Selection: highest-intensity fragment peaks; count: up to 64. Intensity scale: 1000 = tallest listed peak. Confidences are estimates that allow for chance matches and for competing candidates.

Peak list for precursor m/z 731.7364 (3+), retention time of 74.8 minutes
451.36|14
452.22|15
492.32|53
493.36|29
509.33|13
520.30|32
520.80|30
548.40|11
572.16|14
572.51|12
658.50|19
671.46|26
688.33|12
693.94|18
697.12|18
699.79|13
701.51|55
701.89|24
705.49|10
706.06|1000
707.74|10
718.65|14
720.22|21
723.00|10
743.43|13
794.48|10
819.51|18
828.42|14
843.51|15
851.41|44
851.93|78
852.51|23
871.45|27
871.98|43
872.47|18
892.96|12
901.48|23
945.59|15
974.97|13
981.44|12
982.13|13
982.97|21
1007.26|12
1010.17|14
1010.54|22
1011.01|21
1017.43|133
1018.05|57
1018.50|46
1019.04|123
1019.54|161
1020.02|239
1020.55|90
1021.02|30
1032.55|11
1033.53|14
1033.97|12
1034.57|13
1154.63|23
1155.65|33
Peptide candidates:
1. [TMTpro]-FGPGGVYGDK[TMTpro]DVFAR 0.90
Modified residues: a TMTpro tag on the N-terminus and a TMTpro tag on K10 | Elemental formula: C89[13C]14H155N21[15N]4O27 | Theoretical neutral mass: 2192.1875 Da | Mass error: -0.1 ppm | Backbone bonds with an ion: 2 of 14 | Source protein: Uncharacterized protein (KY5_1530c, A0A291Q4U0) | Organism: Streptomyces formicae | Measured neutral mass: 2192.187 Da | Order taken from the database: G2-D11, V12-R15
Fragment ions:
mz,ion
851.41,b11 2+
871.45,y14 2+

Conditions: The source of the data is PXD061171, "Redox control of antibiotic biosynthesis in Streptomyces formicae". The origin of the sample is Streptomyces formicae. The sample: material: whole-cell biomass; medium: SFM agar; time: 5 days growth. Proteins were subjected to digestion with trypsin. The mass spectrometer used was Orbitrap Eclipse, with CID as the fragmentation method. MS2 resolution: low (0.5 m/z tolerance).